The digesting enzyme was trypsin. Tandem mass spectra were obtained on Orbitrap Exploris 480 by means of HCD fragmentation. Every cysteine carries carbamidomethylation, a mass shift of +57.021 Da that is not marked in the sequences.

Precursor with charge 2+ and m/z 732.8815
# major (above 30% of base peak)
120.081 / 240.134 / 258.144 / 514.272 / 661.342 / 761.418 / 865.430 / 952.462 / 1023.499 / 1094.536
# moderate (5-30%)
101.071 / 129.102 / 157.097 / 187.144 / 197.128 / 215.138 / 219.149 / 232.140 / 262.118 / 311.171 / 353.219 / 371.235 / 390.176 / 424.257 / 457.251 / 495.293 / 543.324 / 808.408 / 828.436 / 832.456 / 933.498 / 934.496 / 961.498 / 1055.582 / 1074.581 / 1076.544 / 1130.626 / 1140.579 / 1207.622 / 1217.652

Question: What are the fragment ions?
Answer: 232.14 is y2 +GR | 457.25 is y4 +PQ | 514.27 is y5 +G | 661.34 is y6 +F | 808.41 is y7 +F | 865.43 is y8 +G | 952.46 is y9 +S | 1023.50 is y10 +A | 1094.54 is y11 +A | 1207.62 is y12 +I | 157.10 is b2 +GV | 258.14 is b3 +T | 240.13 is b3-H2O | 353.22 is b4-H2O | 424.26 is b5-H2O | 495.29 is b6-H2O | 129.10 is a2 | 187.14 is TI-CO internal | 197.13 is TI-H2O internal | 215.14 is TI internal | 101.07 is Q immonium | 120.08 is F immonium

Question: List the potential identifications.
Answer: GVTIAASGFFGPQGR
Confidence: almost certain
Apparently also in the isolation window: FNQLEAPFEIQK [z=2] - 262.12 is b2 | 390.18 is b3 | 761.42 is y6 | 832.46 is y7 | 961.50 is y8 | 1074.58 is y9